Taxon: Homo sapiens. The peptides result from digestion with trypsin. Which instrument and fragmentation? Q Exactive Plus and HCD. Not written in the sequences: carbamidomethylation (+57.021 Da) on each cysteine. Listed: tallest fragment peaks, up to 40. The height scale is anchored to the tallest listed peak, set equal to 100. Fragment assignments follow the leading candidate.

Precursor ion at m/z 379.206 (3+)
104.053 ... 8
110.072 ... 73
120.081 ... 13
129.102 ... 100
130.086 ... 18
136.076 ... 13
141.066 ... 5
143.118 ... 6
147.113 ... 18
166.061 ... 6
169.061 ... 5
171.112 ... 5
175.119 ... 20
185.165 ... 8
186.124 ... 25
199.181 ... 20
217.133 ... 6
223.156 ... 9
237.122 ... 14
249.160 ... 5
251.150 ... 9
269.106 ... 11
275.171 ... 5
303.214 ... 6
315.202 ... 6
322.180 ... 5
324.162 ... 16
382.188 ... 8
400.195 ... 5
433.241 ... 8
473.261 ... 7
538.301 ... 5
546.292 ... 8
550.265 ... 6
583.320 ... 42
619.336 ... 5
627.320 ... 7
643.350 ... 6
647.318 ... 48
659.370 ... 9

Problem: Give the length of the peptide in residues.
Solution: The peptide is 11 residues long.

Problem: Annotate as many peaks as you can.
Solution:
y1 +K	147.113
y3 +GA	275.171
y5 +SA	433.241
b2 +MH	269.106
b3 +L	382.188
y1-H2O	129.102
y1-NH3	130.086
M immonium	104.053
H immonium	110.072

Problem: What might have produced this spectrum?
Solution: MHLLAHSAGAK
Confidence in the match: 99%

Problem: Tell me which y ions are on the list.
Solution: y1, y3 and y5.

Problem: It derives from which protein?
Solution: Zinc finger and BTB domain-containing protein 16 (ZBTB16, Q05516), residues 449 to 459.